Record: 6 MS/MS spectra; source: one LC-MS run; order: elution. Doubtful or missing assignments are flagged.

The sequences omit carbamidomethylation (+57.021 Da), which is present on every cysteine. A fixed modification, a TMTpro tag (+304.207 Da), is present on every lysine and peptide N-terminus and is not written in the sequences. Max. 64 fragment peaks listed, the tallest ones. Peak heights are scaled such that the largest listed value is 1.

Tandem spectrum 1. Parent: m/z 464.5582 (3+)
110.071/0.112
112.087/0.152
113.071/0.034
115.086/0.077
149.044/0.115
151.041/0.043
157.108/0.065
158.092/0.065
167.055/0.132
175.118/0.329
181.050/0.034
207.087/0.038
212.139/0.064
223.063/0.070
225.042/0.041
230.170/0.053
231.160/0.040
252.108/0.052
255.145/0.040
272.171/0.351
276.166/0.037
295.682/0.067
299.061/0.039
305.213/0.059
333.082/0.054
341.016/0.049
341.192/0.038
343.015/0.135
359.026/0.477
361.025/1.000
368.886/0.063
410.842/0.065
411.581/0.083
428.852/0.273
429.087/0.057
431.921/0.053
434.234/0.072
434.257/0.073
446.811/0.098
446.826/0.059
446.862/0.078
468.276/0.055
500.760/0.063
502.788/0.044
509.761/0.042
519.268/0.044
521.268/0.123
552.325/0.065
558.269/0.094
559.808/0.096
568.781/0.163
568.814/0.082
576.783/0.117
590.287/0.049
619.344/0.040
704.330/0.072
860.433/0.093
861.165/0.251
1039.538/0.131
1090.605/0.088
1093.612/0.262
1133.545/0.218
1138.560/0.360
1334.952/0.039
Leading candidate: ERNS(ph)SGTTR (probable)
Backbone bonds with an ion: 6 of 8
Assigned peaks: 175.118 [y1+], 276.166 [y2+], 434.234 [y4+], 521.268 [y5+], 434.257 [b1+], 295.682 [b2++], 157.108 [y1-H2O+], 158.092 [y1-NH3+], 590.287 [y6-H3PO4+], 704.330 [y7-H3PO4+], 860.433 [y8-H3PO4+], 509.761 [b7-H3PO4++], 112.087 [imm(R-NH3)], 305.213 [intact tag]

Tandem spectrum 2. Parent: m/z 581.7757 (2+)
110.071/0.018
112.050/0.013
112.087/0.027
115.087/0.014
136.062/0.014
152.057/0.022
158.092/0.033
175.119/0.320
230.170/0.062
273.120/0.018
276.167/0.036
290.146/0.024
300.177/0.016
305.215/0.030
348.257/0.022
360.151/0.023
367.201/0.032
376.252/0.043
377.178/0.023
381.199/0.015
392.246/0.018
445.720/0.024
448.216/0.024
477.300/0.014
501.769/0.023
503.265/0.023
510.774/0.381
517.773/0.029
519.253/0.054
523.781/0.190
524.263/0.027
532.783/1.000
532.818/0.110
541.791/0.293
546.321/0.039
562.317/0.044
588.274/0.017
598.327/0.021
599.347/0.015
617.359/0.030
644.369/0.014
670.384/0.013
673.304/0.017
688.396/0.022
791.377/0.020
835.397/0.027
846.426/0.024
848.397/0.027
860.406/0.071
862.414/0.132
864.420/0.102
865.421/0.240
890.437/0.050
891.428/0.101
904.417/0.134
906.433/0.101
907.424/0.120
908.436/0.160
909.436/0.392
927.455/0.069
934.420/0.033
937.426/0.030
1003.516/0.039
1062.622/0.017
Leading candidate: ATS(ph)AASDR (secure)
Backbone bonds with an ion: 7 of 7
Assigned peaks: 175.119 [y1+], 290.146 [y2+], 377.178 [y3+], 448.216 [y4+], 519.253 [y5+], 376.252 [b1+], 477.300 [b2+], 158.092 [y1-NH3+], 273.120 [y2-NH3+], 360.151 [y3-NH3+], 588.274 [y6-H3PO4+], 546.321 [b3-H3PO4+], 617.359 [b4-H3PO4+], 688.396 [b5-H3PO4+], 348.257 [a1+], 532.783 [parent-H3PO4++], 112.087 [imm(R-NH3)], 305.215 [intact tag]

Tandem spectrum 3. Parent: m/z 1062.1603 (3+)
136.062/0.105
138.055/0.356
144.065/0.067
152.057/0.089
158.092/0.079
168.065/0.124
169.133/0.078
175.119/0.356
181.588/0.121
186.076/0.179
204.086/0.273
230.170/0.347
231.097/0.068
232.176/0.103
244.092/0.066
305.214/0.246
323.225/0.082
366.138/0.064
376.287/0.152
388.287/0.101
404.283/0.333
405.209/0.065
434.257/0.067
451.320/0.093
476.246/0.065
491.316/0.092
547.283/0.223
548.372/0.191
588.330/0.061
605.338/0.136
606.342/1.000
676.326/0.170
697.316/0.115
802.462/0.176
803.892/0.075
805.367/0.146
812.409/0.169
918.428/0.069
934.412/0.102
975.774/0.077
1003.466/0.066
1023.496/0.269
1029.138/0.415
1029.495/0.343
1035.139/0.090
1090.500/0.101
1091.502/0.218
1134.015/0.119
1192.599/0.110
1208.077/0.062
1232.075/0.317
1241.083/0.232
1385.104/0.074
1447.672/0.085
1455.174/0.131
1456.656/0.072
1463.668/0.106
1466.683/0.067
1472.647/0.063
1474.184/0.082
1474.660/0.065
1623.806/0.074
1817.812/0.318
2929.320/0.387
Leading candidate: VSDPVSSSES(ph)SDQEKEEEAATER (outside chance) / VSDPVSSSESS(ph)DQEKEEEAATER (outside chance) / VSDPVS(ph)SSESSDQEKEEEAATER (outside chance) / VSDPVSS(ph)SESSDQEKEEEAATER (outside chance)
The site of the modification is ambiguous.
Assigned peaks, assuming the first: 175.119 [y1+], 405.209 [y3+], 476.246 [y4+], 547.283 [y5+], 676.326 [y6+], 805.367 [y7+], 934.412 [y8+], 1623.806 [y11+], 812.409 [y11++], 404.283 [b1+], 491.316 [b2+], 606.342 [b3+], 802.462 [b5+], 1192.599 [b9+], 158.092 [y1-NH3+], 803.892 [y11-NH3++], 1241.083 [y20-H3PO4++], 588.330 [b3-H2O+], 1463.668 [b12-H3PO4+], 376.287 [a1+], 1029.495 [parent-H3PO4+++], 305.214 [intact tag]

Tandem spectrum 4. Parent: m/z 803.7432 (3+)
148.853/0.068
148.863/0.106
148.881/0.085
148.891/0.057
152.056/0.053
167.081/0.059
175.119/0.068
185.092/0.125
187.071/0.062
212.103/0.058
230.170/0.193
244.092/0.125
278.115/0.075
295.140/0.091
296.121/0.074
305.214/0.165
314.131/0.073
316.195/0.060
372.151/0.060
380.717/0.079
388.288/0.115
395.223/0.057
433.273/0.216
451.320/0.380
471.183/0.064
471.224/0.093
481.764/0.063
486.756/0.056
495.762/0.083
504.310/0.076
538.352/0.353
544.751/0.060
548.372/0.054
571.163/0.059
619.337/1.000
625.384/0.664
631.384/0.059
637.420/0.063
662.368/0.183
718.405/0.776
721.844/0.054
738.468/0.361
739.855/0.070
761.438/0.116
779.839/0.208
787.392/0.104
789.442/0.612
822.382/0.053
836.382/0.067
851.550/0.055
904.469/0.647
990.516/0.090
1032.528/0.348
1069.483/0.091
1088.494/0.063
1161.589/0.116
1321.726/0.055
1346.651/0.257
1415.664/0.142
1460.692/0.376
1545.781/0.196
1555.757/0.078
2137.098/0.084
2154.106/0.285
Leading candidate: RTS(ph)ETEPSGDNLLSSK (favoured) / RT(ph)SETEPSGDNLLSSK (outside chance)
The site of the modification is ambiguous.
Assigned peaks, assuming the first: 451.320 [y1+], 538.352 [y2+], 625.384 [y3+], 738.468 [y4+], 851.550 [y5+], 1321.726 [y10+], 1088.494 [b6+], 544.751 [b6++], 779.839 [b11++], 836.382 [b12++], 631.384 [b3-H3PO4+], 316.195 [b3-H3PO4++], 380.717 [b4-H3PO4++], 471.224 [b5-H2O++], 990.516 [b6-H3PO4+], 495.762 [b6-H3PO4++], 1346.651 [b10-H3PO4+], 1460.692 [b11-H3PO4+], 787.392 [b12-H3PO4++], 471.183 [internal PSGDN], 305.214 [intact tag]

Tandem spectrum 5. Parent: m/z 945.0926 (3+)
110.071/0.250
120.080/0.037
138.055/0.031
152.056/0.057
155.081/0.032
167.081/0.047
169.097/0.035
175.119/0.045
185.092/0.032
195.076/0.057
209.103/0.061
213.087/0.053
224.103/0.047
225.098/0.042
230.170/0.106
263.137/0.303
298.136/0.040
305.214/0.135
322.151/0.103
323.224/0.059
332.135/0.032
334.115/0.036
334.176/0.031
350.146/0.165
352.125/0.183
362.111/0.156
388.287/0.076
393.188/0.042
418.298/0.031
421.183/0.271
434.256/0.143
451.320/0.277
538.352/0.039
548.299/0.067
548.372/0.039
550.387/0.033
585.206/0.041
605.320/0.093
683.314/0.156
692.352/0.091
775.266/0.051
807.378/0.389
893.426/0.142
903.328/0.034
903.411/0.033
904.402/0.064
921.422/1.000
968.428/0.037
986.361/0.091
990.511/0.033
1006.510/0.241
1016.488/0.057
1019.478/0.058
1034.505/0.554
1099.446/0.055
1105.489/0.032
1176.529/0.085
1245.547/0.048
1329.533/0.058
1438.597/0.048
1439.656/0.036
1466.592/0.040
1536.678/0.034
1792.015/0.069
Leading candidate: ENGSDNLPPSPGSGDQT(ph)LPDHAPF (uncertain) / ENGSDNLPPS(ph)PGSGDQTLPDHAPF (outside chance) / ENGSDNLPPSPGS(ph)GDQTLPDHAPF (outside chance)
The site of the modification is ambiguous.
Assigned peaks, assuming the first: 263.137 [y2+], 334.176 [y3+], 683.314 [y6+], 434.256 [b1+], 548.299 [b2+], 605.320 [b3+], 692.352 [b4+], 807.378 [b5+], 921.422 [b6+], 1034.505 [b7+], 903.411 [b6-H2O+], 904.402 [b6-NH3+], 1016.488 [b7-H2O+], 893.426 [a6+], 1006.510 [a7+], 155.081 [internal PG], 167.081 [internal PS-H2O], 169.097 [internal AP], 185.092 [internal PS], 209.103 [internal HA], 213.087 [internal PD], 350.146 [internal PDH], 421.183 [internal PDHA], 110.071 [imm(H)], 120.080 [imm(F)], 305.214 [intact tag]

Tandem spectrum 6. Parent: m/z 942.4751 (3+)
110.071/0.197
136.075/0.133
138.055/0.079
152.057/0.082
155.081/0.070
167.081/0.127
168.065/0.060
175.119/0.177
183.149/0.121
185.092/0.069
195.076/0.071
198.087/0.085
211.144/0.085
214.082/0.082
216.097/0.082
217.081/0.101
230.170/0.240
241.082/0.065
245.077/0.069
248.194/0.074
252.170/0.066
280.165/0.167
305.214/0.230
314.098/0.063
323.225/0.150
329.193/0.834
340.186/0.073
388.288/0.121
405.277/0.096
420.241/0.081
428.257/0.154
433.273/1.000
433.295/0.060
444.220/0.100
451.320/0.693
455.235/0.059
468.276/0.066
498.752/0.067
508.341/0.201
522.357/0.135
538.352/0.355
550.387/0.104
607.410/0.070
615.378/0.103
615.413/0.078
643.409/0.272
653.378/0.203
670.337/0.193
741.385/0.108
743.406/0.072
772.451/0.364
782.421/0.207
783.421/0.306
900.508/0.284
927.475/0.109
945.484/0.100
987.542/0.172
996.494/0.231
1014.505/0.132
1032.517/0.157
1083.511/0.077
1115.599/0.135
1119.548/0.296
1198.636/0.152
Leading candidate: QPLEQSQTIS(ph)PLSSYEDSK (probable) / QPLEQSQT(ph)ISPLSSYEDSK (outside chance)
The site of the modification is ambiguous.
Backbone bonds with an ion: 13 of 18
Assigned peaks, assuming the first: 451.320 [y1+], 538.352 [y2+], 653.378 [y3+], 782.421 [y4+], 945.484 [y5+], 1032.517 [y6+], 1119.548 [y7+], 433.273 [b1+], 643.409 [b3+], 772.451 [b4+], 900.508 [b5+], 987.542 [b6+], 1115.599 [b7+], 927.475 [y5-H2O+], 1014.505 [y6-H2O+], 1198.636 [b8-H2O+], 405.277 [a1+], 615.413 [a3+], 183.149 [internal PL-CO], 198.087 [internal QS-H2O], 211.144 [internal PL], 216.097 [internal QS], 217.081 [internal ED-CO], 245.077 [internal ED], 340.186 [internal PLE], 136.075 [imm(Y)], 305.214 [intact tag]

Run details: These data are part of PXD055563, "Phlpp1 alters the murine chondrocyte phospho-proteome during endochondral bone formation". Biological source: Mus musculus. Sample details: material: chondrocytes; extract: phosphopeptide enriched (Fe-NTA); fraction: 05. The protein sample was treated with trypsin for digestion. The instrument was Orbitrap Fusion Lumos.